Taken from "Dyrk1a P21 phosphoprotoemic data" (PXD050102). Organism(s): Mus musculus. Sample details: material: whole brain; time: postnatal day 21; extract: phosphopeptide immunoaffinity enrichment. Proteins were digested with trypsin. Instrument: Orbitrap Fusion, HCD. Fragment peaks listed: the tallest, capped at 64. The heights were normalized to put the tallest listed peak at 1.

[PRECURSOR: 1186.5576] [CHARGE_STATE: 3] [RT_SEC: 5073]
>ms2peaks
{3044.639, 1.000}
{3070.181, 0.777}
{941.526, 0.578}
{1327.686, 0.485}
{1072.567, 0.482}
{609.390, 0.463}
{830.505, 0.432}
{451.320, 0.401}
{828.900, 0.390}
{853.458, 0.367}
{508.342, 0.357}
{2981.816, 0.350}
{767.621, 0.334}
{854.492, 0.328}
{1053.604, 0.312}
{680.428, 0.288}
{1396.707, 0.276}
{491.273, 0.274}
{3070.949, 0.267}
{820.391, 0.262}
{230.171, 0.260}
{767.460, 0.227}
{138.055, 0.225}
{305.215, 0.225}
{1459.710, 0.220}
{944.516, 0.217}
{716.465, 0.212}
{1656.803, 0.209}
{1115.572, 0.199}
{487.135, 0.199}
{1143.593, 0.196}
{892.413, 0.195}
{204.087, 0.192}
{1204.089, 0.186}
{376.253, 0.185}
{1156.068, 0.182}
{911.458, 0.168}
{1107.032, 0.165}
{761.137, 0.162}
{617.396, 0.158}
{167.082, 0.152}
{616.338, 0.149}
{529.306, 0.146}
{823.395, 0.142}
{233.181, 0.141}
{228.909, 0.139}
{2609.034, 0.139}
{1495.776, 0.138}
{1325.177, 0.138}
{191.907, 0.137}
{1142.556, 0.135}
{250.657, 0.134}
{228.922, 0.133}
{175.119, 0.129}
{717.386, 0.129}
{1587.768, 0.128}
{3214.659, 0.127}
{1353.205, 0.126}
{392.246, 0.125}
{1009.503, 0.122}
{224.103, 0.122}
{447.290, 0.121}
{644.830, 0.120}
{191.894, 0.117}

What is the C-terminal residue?
Lysine, i.e. K.

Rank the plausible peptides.
[TMTpro]-SHSTGGLQDTGNQS[Phospho]PLVS[Phospho]PSAMSSSATGK[TMTpro]
Confidence: almost certain, 98%

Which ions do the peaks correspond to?
941.53 [y7]; 1327.69 [y11]; 1072.57 [b8]; 609.39 [y3]; 451.32 [y1]; 828.90 [b14-H3PO4^2]; 853.46 [y15-H3PO4^2]; 508.34 [y2]; 854.49 [y6]; 680.43 [y4]; 1396.71 [y12-H3PO4]; 767.46 [y5]; 305.22 [whole tag]; 1459.71 [b12]; 944.52 [b7]; 1656.80 [b14-H3PO4]; 1143.59 [y9]; 616.34 [b3]; 529.31 [b2]; 1495.78 [y13-H3PO4]; 717.39 [b4]; 1587.77 [b13]; 392.25 [b1]; 644.83 [b10^2]